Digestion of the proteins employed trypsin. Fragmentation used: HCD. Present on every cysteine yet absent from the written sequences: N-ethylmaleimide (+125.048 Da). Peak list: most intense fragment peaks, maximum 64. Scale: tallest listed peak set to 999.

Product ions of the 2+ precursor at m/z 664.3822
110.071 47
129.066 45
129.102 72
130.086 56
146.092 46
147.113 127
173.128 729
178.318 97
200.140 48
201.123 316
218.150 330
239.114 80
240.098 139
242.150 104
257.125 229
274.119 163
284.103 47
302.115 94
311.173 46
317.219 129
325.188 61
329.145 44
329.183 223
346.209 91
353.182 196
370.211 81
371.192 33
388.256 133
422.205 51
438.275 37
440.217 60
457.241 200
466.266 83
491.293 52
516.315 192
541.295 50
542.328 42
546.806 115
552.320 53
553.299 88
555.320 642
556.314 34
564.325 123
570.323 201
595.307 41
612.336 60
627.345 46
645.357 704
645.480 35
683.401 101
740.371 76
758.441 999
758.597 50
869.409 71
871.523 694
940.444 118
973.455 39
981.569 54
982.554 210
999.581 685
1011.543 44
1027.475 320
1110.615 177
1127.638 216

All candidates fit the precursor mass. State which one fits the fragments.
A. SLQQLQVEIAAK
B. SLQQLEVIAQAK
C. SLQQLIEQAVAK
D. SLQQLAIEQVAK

C
Matches among the b and y ions: 12 for A, 14 for B, 18 for C and 14 for D.

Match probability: 99%
Peak assignments: y1-H2O = 129.10 | y1-NH3 = 130.09 | y1 = 147.11 | a2 = 173.13 | y2-H2O = 200.14 | b2 = 201.12 | y2 = 218.15 | int LQ = 242.15 | int QQ = 257.13 | b3-H2O = 311.17 | y3 = 317.22 | int EQA = 329.15 | b3 = 329.18 | int IEQ-H2O = 353.18 | int LQQ = 370.21 | int IEQ = 371.19 | y4 = 388.26 | b4-NH3 = 440.22 | b4 = 457.24 | y9-H2O^2+ = 491.29 | y5 = 516.32 | a5 = 542.33 | b5-H2O = 552.32 | b5-NH3 = 553.30 | y10-H2O^2+ = 555.32 | y10^2+ = 564.33 | b5 = 570.32 | y6-H2O = 627.35 | y6 = 645.36 | b6 = 683.40 | y7 = 758.44 | y8 = 871.52 | y9-H2O = 981.57 | y9-NH3 = 982.55 | y9 = 999.58 | b9 = 1011.54 | b10 = 1110.62 | y10 = 1127.64